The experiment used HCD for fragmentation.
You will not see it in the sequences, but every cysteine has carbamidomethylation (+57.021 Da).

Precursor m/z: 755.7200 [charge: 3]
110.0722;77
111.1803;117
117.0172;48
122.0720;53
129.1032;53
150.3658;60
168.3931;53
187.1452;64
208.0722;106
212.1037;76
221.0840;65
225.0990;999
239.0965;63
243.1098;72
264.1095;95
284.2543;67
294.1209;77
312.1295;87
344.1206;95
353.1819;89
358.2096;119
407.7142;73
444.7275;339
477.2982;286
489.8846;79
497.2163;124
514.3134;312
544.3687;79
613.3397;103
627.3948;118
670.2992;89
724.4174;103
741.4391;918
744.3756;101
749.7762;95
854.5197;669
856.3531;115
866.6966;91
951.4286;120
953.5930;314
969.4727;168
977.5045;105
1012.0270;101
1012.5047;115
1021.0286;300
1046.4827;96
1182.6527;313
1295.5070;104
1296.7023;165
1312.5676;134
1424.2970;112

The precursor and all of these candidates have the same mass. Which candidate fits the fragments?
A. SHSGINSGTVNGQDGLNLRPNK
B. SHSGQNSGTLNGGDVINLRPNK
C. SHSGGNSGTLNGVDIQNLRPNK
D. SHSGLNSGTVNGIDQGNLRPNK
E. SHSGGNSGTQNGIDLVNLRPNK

B; SHSGQNSGTLNGGDVINLRPNK.

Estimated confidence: near certain, 99%
Fragment assignments:
- 110.0722: Imm-H
- 129.1032: y1-H2O
- 212.1037: internal PN
- 225.0990: b2
- 243.1098: internal QN
- 294.1209: b3-H2O
- 312.1295: b3
- 344.1206: internal NGGD
- 358.2096: y3
- 477.2982: y8++
- 497.2163: b5
- 514.3134: y4
- 627.3948: y5
- 724.4174: y6-NH3
- 741.4391: y6
- 854.5197: y7
- 856.3531: b9
- 951.4286: b10-H2O
- 953.5930: y8
- 977.5045: y19++
- 1012.0270: y20-H2O++
- 1012.5047: y20-NH3++
- 1021.0286: y20++
- 1182.6527: y11
- 1295.5070: b14-NH3
- 1296.7023: y12
- 1312.5676: b14